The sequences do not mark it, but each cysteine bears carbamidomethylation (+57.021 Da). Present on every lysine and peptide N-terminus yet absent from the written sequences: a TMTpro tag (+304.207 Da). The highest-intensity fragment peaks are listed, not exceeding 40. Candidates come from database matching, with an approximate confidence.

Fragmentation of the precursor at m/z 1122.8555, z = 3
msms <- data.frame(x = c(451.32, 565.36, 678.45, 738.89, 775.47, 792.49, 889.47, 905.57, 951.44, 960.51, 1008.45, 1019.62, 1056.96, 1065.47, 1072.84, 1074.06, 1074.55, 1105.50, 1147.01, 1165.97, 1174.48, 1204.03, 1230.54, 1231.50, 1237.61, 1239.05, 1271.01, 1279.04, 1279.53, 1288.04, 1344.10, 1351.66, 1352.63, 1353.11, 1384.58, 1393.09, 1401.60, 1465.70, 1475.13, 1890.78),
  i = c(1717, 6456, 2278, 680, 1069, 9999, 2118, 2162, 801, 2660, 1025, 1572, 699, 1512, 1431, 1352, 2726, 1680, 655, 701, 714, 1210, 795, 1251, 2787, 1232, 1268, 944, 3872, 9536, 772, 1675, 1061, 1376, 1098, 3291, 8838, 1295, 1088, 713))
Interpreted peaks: y1 = 451.32; y2 = 565.36; y3 = 678.45; y4 = 792.49; y5 = 905.57; y6 = 1019.62; y10^2 = 738.89; y13^2 = 951.44; y14^2 = 1008.45; y15^2 = 1065.47; y16^2 = 1147.01; y17^2 = 1204.03; y22^2 = 1475.13; b5 = 889.47; b6 = 960.51; b7 = 1074.55; b8 = 1237.61; b9 = 1351.66; b10 = 1465.70; b13 = 1890.78; y4-17 = 775.47; y15-17^2 = 1056.96; y18-18^2 = 1230.54
Peptide call: INNNEANYNNS(ph)EEDNNNNININK
Confidence: very strong
PTMs: phosphorylation on S11
Calculated mass: 3365.5407 Da
Mass error: +1.2 ppm
Protein: Uncharacterized protein (PF3D7_0726400, C0H4P4)
Location: 921-943
Taxon: Plasmodium falciparum
Neutral mass: 3365.545 Da

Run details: Sample source (organism): Plasmodium falciparum 3D7. Recorded for this sample: strain: 3D7; material: schizonts; treatment: compound 2 for 2 h then washout for 15 min; extract: phosphopeptides (SMOAC TiO2 and Fe-NTA), high pH reversed-phase fraction; tmt mix: PKG-GFP control, pkg T695A and pkg T695E lines (rapamycin treated), 3 biological x 2 technical replicates; fraction: 4. Digestion protease: trypsin. These are CID spectra acquired on Orbitrap Eclipse.